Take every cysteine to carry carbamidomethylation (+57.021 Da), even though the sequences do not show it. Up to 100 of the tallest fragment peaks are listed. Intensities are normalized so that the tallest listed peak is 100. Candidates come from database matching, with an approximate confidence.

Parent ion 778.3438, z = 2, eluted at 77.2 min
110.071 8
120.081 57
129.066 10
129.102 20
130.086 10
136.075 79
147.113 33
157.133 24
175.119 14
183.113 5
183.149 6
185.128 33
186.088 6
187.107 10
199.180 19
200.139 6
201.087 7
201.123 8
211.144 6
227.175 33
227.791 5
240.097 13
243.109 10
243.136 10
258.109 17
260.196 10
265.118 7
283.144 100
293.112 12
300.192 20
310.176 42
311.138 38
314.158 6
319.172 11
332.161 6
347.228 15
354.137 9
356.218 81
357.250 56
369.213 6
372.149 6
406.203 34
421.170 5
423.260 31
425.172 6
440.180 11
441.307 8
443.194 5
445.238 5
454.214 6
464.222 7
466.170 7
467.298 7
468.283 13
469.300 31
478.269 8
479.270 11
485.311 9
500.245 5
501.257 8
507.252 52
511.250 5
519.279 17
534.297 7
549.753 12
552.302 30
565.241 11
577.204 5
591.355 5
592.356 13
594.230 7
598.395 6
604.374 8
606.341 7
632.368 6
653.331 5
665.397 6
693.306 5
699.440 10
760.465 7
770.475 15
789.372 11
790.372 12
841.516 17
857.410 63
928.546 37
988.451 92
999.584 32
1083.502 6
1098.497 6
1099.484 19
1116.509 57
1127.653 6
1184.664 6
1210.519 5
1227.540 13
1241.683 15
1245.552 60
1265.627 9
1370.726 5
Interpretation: FYEQMN[Ammonia-loss]GPVTSGSR, 0.70
Matched peaks:
120.081,immonium F
136.075,immonium Y
175.119,y1
283.144,a2
311.138,b2
319.172,y3
406.203,y4
421.170,internal YEQ
440.180,b3
507.252,y5
549.753,y11-H2O^2
857.410,y9
988.451,y10
1098.497,y11-H2O
1099.484,y11-NH3
1116.509,y11
1227.540,y12-H2O
1245.552,y12

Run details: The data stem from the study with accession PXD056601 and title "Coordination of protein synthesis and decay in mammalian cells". The sample originates from Mus musculus. Cleavage enzyme: trypsin. The instrument in this experiment was Orbitrap Exploris 480; ions were fragmented by HCD.